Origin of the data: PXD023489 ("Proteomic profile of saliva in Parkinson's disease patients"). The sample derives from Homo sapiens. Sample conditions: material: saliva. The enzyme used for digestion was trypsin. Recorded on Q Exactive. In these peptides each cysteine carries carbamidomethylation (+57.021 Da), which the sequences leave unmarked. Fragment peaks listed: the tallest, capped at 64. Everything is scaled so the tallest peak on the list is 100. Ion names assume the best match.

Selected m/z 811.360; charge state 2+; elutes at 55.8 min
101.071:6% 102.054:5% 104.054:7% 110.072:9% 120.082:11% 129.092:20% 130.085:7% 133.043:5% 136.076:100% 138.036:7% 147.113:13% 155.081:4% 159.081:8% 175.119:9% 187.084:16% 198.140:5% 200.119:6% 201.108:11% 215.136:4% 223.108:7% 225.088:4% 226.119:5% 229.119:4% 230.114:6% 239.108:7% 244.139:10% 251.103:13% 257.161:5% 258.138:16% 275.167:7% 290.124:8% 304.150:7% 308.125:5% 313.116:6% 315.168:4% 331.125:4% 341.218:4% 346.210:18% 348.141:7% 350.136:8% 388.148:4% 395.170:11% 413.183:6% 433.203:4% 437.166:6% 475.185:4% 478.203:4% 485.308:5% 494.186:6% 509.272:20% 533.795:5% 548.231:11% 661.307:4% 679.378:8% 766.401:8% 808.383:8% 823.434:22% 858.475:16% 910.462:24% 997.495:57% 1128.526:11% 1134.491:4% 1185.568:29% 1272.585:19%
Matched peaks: 147.113 is y1, 275.167 is y2, 346.210 is y3, 509.272 is y4, 679.378 is y6, 766.401 is y7, 823.434 is y8, 910.462 is y9, 997.495 is y10, 1128.526 is y11, 1185.568 is y12, 1272.585 is y13, 350.136 is b3, 437.166 is b4, 494.186 is b5, 130.085 is y1-NH3, 257.161 is y2-H2O, 223.108 is internal-YS-CO, 251.103 is internal-YS, 308.125 is internal-YSG, 315.168 is internal-GSGL, 101.071 is imm(Q), 104.054 is imm(M), 136.076 is imm(Y)
Putative IDs:
1. ADYSGMSSGSGLYAQK	very high
Theoretical neutral mass: 1620.7090 Da
Bond coverage: 12 of 15
Protein: Serpin B13 (SERPINB13, Q9UIV8)
Position in protein: 314-329
Order not fixed by the main ion series: A1-Y3, G11-L12